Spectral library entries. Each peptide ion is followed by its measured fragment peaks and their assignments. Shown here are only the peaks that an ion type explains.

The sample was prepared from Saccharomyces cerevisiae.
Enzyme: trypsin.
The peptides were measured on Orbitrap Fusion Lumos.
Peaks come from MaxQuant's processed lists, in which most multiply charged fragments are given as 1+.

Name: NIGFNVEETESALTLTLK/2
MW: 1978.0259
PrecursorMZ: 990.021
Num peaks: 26
200.140 405 a2
228.134 411 b2
262.119 80 FN internal
285.156 269 b3
319.141 146 GFN internal
361.245 136 y3
418.209 57 GFNV internal
432.225 64 b4
474.330 98 y4
529.242 110 b5-NH3
575.378 190 y5
628.310 100 b6-NH3
645.337 82 b6
688.462 113 y6
846.531 198 y8
975.575 142 y9
1076.622 334 y10
1187.655 64 y11-H2O
1205.666 444 y11
1316.696 165 y12-H2O
1334.708 999 y12
1433.776 312 y13
1530.800 69 y14-NH3
1547.820 306 y14
1694.885 79 y15
1751.909 249 y16
Confidence: 0.99

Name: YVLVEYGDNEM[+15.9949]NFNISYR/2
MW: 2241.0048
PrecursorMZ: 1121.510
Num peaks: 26
235.144 562 a2
263.139 999 b2
338.183 142 y2
342.203 180 LVE internal
376.224 642 b3
392.182 107 VEY internal
425.215 647 y3
475.291 83 b4
505.266 100 LVEY internal
652.344 230 y5
799.416 103 y6
819.848 74 y13^2+
913.454 247 y7
996.490 201 y8-CH4SO
1060.491 111 y8
1239.577 249 y10-CH4SO
1303.583 147 y10
1354.609 174 y11-CH4SO
1411.625 737 y12-CH4SO
1418.600 125 y11
1475.625 461 y12
1574.692 635 y13-CH4SO
1638.688 379 y13
1703.731 566 y14-CH4SO
1749.721 195 y14-H2O
1767.729 261 y14
Confidence: 0.99